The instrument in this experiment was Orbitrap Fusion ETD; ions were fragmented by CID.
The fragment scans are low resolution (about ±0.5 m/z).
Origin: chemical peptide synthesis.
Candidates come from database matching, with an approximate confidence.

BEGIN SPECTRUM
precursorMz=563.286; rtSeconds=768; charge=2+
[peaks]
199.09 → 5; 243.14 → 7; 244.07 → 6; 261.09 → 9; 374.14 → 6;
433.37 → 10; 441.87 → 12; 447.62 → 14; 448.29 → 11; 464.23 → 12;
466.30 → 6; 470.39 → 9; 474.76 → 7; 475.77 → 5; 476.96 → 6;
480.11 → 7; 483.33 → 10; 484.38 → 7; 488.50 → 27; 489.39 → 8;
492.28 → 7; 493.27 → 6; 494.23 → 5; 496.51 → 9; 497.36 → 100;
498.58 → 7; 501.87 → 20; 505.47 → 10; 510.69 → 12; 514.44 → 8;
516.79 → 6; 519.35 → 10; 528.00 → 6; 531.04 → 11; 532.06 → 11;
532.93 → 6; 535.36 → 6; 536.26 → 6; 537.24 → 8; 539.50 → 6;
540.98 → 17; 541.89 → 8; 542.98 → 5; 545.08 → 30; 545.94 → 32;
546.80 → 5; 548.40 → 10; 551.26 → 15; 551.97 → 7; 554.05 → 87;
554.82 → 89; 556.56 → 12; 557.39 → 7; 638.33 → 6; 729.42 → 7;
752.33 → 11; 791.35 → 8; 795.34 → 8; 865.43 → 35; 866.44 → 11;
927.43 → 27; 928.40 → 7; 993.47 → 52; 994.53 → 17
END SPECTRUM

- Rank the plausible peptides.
  VVSAHGSNLQN
Match confidence: confident
Alternative assignments: none

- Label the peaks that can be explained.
  199.09,b2
243.14,y2-18
261.09,y2
374.14,y3
433.37,b9^2+
464.23,y9^2+
466.30,a5
494.23,b5
497.36,b10^2+
551.26,b6
554.05,prec-18^2+
638.33,b7
752.33,b8
865.43,b9
866.44,b9 iso1
927.43,y9
928.40,y9 iso1
993.47,b10
994.53,b10 iso1

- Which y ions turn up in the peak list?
  y2, y3 and y9.

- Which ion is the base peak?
  The identity of the m/z 497.36 peak is b10^2+: the first 10 residues (VVSAHGSNLQ), charge 2+.